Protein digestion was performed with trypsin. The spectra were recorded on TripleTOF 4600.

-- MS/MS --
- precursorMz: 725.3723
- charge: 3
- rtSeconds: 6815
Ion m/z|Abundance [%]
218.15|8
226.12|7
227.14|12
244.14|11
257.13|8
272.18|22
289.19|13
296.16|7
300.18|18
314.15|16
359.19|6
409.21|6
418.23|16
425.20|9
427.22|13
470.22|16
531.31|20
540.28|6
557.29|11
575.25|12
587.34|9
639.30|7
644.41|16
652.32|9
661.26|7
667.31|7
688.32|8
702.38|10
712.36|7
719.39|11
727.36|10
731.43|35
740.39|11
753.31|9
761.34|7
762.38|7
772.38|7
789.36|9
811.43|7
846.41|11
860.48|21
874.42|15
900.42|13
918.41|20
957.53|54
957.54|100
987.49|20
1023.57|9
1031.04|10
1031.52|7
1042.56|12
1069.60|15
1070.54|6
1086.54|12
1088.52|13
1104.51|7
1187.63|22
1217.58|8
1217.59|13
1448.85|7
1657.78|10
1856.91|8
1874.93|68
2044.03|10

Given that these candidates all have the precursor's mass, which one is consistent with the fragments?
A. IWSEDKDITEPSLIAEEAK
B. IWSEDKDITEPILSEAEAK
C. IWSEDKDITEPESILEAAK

Candidate C: IWSEDKDITEPESILEAAK. Matching b and y ions: 9 for A, 10 for B and 14 for C.

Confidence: almost certain, 99%
Assigned peaks:
- 218.15: y2
- 272.18: a2
- 289.19: y3
- 300.18: b2
- 418.23: y4
- 427.22: internal-PESI
- 531.31: y5
- 644.41: y6
- 731.43: y7
- 846.41: a7
- 860.48: y8
- 874.42: b7
- 957.53: y9
- 987.49: b8
- 1070.54: b9-H2O
- 1088.52: b9
- 1187.63: y11
- 1217.58: b10
- 1856.91: y17-H2O
- 1874.93: y17
- 2044.03: y18-NH3